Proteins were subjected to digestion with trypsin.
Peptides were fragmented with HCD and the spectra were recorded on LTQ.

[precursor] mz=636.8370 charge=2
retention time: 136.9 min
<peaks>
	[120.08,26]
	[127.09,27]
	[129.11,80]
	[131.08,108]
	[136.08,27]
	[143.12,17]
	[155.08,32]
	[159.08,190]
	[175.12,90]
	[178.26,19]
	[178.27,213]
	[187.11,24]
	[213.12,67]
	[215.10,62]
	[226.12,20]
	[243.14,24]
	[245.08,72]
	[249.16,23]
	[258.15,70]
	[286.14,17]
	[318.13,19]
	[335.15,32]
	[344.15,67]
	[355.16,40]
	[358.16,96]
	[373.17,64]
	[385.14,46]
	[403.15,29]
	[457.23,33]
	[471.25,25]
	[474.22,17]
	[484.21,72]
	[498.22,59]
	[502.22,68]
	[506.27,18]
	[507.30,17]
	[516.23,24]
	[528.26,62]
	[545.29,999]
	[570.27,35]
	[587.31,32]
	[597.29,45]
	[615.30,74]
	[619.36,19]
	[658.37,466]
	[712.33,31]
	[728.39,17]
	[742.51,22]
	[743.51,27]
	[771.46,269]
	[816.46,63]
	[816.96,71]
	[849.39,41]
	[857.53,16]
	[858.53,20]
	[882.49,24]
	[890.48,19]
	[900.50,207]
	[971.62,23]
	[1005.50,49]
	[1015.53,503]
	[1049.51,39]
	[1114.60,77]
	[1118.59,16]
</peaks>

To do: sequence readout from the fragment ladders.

The uncharged mass of the precursor at m/z 636.8370 (2+) is 1271.659 Da.

Reading the y ions from the C-terminus, with water plus a proton (19.018) as the start:
y1 175.12: +156.10 = R
y2 335.15: +160.03 = C(+57.02)
y4 545.29: +210.14 = maybe L/I + P; order not shown
y5 658.37: +113.08 = L/I
y6 771.46: +113.09 = L/I
y7 900.50: +129.04 = E
y8 1015.53: +115.03 = D
y9 1114.60: +99.07 = V
What is left from the last y ion to MH+: 158.07 = maybe A + S, or G + T; order not shown

Beginning at a proton (1.007), read the b ions from the N-terminus:
b2 159.08: +158.07 = maybe A + S, or G + T; order not shown
b3 258.15: +99.07 = V
b4 373.17: +115.02 = D
b5 502.22: +129.05 = E
b6 615.30: +113.08 = L/I
b7 728.39: +113.09 = L/I

Putting the steps together: [158.07]VDELL[210.14]C(+57.02)R. This is not a full sequence. L = Leu or Ile.

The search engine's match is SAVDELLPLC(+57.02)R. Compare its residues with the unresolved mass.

158.07: SA, 158.069 by calculation
210.14: PL, 210.137 by calculation
Total: 1271.654 Da calculated, 1271.659 Da from the precursor.

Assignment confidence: near certain
Assignments: 175.12 -> y1 | 335.15 -> y2 | 545.29 -> y4 | 658.37 -> y5 | 771.46 -> y6 | 900.50 -> y7 | 1015.53 -> y8 | 1114.60 -> y9 | 159.08 -> b2 | 258.15 -> b3 | 373.17 -> b4 | 502.22 -> b5 | 615.30 -> b6 | 728.39 -> b7 | 318.13 -> y2-NH3 | 528.26 -> y4-NH3 | 882.49 -> y7-H2O | 355.16 -> b4-H2O | 484.21 -> b5-H2O | 597.29 -> b6-H2O | 131.08 -> a2 | 474.22 -> a5 | 587.31 -> a6 | 187.11 -> int VD-CO | 215.10 -> int VD | 243.14 -> int EL | 245.08 -> int DE | 286.14 -> int AVD | 344.15 -> int VDE | 358.16 -> int DEL | 457.23 -> int VDEL | 471.25 -> int DELL